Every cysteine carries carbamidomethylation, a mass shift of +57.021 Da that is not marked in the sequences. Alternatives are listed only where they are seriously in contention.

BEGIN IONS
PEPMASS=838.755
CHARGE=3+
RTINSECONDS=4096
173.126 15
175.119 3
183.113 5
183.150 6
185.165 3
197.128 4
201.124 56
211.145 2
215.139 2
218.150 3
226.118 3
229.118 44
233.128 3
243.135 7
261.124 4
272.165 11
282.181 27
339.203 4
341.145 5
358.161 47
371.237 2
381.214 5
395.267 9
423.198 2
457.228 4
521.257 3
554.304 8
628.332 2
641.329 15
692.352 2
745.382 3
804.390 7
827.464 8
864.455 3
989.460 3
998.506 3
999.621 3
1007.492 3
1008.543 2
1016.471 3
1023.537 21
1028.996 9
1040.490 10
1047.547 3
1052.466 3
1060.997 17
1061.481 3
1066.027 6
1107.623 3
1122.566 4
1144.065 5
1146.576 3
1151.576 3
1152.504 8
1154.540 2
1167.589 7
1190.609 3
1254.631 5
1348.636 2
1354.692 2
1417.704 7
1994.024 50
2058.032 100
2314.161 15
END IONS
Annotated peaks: {"218.15": "y2", "381.21": "y3", "641.33": "y5", "804.39": "y6", "2058.03": "y18", "229.12": "b2", "358.16": "b3", "457.23": "b4", "201.12": "a2", "197.13": "internal VP", "215.14": "internal LE-CO", "233.13": "internal YP-CO", "243.14": "internal LE", "261.12": "internal YP"}
Sequences that fit:
* DLEVPVAVRPTSEAVM[Oxidation]YPYYAK - 90%
Elemental formula: C115H176N26O35S
Calculated monoisotopic mass: 2513.2512 Da
Backbone bonds with an ion: 7 of 21
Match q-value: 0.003
Protein: Proline--tRNA ligase (SMACR_01158, A0A8S8ZFQ8)
Protein positions: 145-166
Species: Sordaria macrospora
Observed mass: 2513.243 Da

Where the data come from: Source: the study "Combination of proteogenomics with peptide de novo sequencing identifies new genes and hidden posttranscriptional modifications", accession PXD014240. Taxonomy: Sordaria macrospora. Recorded for this sample: strain: R19027 (wild type); genotype: wild type; genome: PRJNA391581; material: mycelium; time: 7 days; medium: BMM liquid medium; method: trypsin digestion, pH 8. Protein digestion was performed with trypsin.